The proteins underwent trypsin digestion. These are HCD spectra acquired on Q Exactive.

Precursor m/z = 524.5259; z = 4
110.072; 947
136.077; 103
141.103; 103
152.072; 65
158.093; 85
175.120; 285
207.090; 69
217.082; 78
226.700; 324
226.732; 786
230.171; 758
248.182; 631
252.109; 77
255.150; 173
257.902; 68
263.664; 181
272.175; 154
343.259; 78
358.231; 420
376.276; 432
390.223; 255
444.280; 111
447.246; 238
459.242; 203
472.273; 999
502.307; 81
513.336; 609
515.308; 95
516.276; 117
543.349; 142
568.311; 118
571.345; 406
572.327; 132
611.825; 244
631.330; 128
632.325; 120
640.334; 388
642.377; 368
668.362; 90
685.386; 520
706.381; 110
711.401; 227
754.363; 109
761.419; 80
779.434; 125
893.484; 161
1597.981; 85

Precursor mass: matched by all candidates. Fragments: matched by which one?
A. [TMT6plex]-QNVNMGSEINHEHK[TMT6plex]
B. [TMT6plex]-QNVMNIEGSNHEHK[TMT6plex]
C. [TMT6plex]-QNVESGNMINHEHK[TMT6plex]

Option A. In terms of matched b and y ions, the counts are 14 for A, 11 for B and 10 for C.

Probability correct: 90%
Explained peaks: 110.072 is imm H, 217.082 is internal SE, 230.171 is tag ion, 252.109 is internal NH, 358.231 is b(1), 376.276 is y(1), 390.223 is y(4)^2+, 444.280 is a(2), 447.246 is y(5)^2+, 472.273 is b(2), 513.336 is y(2), 543.349 is a(3), 568.311 is y(7)^2+, 571.345 is b(3), 611.825 is y(8)^2+, 631.330 is y(9)-H2O^2+, 640.334 is y(9)^2+, 642.377 is y(3), 668.362 is b(4)-NH3, 685.386 is b(4), 754.363 is y(11)-NH3^2+, 761.419 is y(4)-H2O, 779.434 is y(4), 893.484 is y(5)